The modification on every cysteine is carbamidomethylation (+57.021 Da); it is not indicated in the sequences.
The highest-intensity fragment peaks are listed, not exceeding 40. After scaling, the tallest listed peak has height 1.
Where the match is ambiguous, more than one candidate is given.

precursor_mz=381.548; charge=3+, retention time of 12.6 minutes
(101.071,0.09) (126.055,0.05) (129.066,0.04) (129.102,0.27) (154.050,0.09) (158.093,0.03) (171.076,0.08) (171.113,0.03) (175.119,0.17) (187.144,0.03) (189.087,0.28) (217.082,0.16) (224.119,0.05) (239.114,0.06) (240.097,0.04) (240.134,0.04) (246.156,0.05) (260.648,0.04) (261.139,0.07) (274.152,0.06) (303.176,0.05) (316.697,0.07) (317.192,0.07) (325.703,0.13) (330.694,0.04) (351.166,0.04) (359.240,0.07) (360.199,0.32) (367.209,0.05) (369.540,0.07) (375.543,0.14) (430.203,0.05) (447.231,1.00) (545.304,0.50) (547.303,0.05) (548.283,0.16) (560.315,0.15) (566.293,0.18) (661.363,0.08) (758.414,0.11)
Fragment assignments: {"a1": 101.07, "y1-NH3": 158.09, "y1": 175.12, "y4++": 224.12, "b2-H2O": 239.11, "b2-NH3": 240.10, "y2": 303.18, "y3": 360.20, "b3-H2O": 367.21, "p-H2O+++": 375.54, "y4-NH3": 430.20, "y4": 447.23, "y5": 560.32, "b5-NH3": 566.29, "y6": 661.36, "y7": 758.41}
Top hit: QQKPTLSGQR, 0.99
PTMs: none | Calculated monoisotopic mass: 1141.6204 Da | Matched intensity: 51% | Bonds covered: 7 of 9 | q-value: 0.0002 | Neutral mass: 1141.622 Da

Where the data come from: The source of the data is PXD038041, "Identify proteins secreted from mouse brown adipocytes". Taxonomy: Mus musculus. The sample: strain: immortalized brown preadipocytes; material: conditioned medium of differentiated brown adipocytes; medium: serum-free medium, 24 h; extract: 3-kDa concentrated secreted proteins, in-gel tryptic digest. Enzyme: trypsin. Spectra from Q Exactive.